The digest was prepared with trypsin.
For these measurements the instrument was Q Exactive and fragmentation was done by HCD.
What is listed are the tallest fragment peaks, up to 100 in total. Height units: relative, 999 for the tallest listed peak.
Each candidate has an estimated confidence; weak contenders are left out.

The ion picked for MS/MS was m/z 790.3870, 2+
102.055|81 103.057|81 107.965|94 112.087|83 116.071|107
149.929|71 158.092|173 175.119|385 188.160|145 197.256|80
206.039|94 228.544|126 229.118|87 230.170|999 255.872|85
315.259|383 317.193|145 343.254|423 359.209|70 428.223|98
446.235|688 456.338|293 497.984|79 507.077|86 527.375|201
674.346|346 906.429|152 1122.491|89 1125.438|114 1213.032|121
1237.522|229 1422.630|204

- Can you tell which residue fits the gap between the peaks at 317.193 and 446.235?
  The gap equals 129.042 and corresponds to glutamate (E), which has a residue mass of 129.043.

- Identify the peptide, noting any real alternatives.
  (tmt)-ILAC(mmts)DDLDEAAR
Est. probability: 0.99
Other contenders: -

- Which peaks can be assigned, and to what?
  102.055,immonium E
112.087,immonium R-NH3
158.092,y1-NH3+
175.119,y1+
229.118,internal DL
230.170,cleaved tag
315.259,a1+
317.193,y3+
343.254,b1+
428.223,y4-H2O+
446.235,y4+
456.338,b2+
527.375,b3+
674.346,y6+
906.429,b6+
1237.522,y11+

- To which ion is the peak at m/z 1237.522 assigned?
  The ion observed at m/z 1237.522 is y11+. It represents the last 11 residues (LACDDLDEAAR), charge 1+.